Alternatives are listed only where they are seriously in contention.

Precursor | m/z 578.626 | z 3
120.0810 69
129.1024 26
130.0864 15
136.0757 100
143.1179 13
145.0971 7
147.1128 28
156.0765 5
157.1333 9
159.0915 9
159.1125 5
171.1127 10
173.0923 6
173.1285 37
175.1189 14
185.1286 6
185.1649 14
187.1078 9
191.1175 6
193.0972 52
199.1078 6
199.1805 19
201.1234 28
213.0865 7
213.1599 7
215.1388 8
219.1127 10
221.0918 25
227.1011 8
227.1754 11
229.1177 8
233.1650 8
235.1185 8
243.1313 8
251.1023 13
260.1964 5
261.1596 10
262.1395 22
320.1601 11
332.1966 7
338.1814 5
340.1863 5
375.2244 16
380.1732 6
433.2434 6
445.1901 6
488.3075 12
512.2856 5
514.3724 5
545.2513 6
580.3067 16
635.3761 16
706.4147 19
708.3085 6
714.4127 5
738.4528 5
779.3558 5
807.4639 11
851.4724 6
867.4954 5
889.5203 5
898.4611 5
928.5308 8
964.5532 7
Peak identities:
ion	m/z
y1	147.1128
y2	262.1395
y3	375.2244
y4	488.3075
y5	635.3761
y6	706.4147
y7	807.4639
b2	221.0918
b3	320.1601
y1-H2O	129.1024
y1-NH3	130.0864
a2	193.0972
internal-TA-CO	145.0971
internal-VS-CO	159.1125
internal-TA	173.0923
internal-SL-CO	173.1285
internal-VS	187.1078
internal-AF-CO	191.1175
internal-LI-CO	199.1805
internal-SL	201.1234
internal-AF	219.1127
internal-LI	227.1754
internal-ID	229.1177
internal-FL-CO	233.1650
internal-FL	261.1596
internal-AFL	332.1966
internal-TAFL	433.2434
internal-SLED	445.1901
Imm-F	120.0810
Imm-Y	136.0757
Candidates, best first:
1) GYVSLEDYTAFLIDK, 99%
Modifications: none | Chemical formula: C81H120N16O26 | Calculated monoisotopic mass: 1732.8560 Da | Source protein: Spectrin alpha chain, erythrocytic 1 (SPTA1, P02549) | Taxon: Homo sapiens | Precursor neutral mass: 1732.856 Da | Residues the ladder does not order: G1-Y2, S4-Y8

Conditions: The sample was taken from Homo sapiens. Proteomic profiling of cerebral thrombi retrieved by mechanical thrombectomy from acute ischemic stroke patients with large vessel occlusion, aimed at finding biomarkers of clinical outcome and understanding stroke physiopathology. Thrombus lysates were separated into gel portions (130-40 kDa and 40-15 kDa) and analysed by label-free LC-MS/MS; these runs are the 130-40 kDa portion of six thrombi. Conditions of this sample: material: cerebral thrombus; clinical group: acute ischemic stroke with large vessel occlusion; treatment: mechanical thrombectomy; extract: gel portion 130-40 kDa, in-gel tryptic digest. The proteins underwent trypsin digestion. Data were collected with HCD fragmentation on Q Exactive.